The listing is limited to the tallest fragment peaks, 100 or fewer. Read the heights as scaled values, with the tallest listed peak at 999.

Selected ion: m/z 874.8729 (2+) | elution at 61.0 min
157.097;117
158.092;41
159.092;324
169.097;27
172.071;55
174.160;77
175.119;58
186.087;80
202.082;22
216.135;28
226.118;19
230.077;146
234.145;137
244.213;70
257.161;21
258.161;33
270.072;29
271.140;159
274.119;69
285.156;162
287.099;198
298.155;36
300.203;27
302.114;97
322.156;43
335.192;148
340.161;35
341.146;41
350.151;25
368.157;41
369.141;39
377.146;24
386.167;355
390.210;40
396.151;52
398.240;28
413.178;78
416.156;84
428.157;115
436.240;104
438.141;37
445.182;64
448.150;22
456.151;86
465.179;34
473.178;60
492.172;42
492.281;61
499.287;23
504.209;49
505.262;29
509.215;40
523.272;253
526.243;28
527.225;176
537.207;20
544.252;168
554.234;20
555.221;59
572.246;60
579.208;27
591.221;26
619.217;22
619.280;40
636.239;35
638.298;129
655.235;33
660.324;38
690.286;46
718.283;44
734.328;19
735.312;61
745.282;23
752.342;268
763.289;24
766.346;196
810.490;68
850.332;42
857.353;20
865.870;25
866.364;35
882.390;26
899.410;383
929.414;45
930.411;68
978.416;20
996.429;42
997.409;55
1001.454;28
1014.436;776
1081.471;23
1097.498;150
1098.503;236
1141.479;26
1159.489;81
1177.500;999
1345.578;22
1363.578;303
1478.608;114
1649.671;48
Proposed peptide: VGNDWYDFNDSTTSK (prob. 99%)
Modified residues: none
Calculated monoisotopic mass: 1747.7326 Da
Precursor mass error: -0.7 ppm
Explained intensity: 69%
Cleavages seen: 13 of 14
Source protein: Ubiquitin carboxyl-terminal hydrolase (EHI_012290, C4LTM2)
Precursor neutral mass: 1747.731 Da
Order taken from the database: S14-K15
Identified fragments: 234.145 [y2]; 335.192 [y3]; 436.240 [y4]; 523.272 [y5]; 638.298 [y6]; 752.342 [y7]; 899.410 [y8]; 1014.436 [y9]; 1177.500 [y10]; 1363.578 [y11]; 1478.608 [y12]; 1649.671 [y14]; 157.097 [b2]; 271.140 [b3]; 386.167 [b4]; 572.246 [b5]; 735.312 [b6]; 850.332 [b7]; 997.409 [b8]; 216.135 [y2-H2O]; 505.262 [y5-H2O]; 734.328 [y7-H2O]; 882.390 [y8-NH3]; 996.429 [y9-H2O]; 1159.489 [y10-H2O]; 1345.578 [y11-H2O]; 368.157 [b4-H2O]; 369.141 [b4-NH3]; 554.234 [b5-H2O]; 555.221 [b5-NH3]; 718.283 [b6-NH3]; 544.252 [a5]; 865.870 [precursor-H2O²⁺]; 866.364 [precursor-NH3²⁺]; 172.071 [internal-GN]; 202.082 [internal-ND-CO]; 230.077 [internal-ND]; 274.119 [internal-DW-CO]; 287.099 [internal-GND]; 302.114 [internal-DW]; 322.156 [internal-WY-CO]; 350.151 [internal-WY]; 377.146 [internal-DFN]; 416.156 [internal-NDW]; 465.179 [internal-DWY]; 473.178 [internal-GNDW]; 492.172 [internal-DFND]; 159.092 [W immonium]

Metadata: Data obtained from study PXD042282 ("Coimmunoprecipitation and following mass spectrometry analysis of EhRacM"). The sample was prepared from Entamoeba histolytica HM-1:IMSS. Experimental condition: strain: HM-1:IMSS; material: trophozoites; genotype: HA-EhRacM overexpression; treatment: DSP crosslinking; medium: BIS medium; extract: anti-HA co-immunoprecipitation eluate. enzyme=trypsin. Instrument = Orbitrap Fusion Lumos.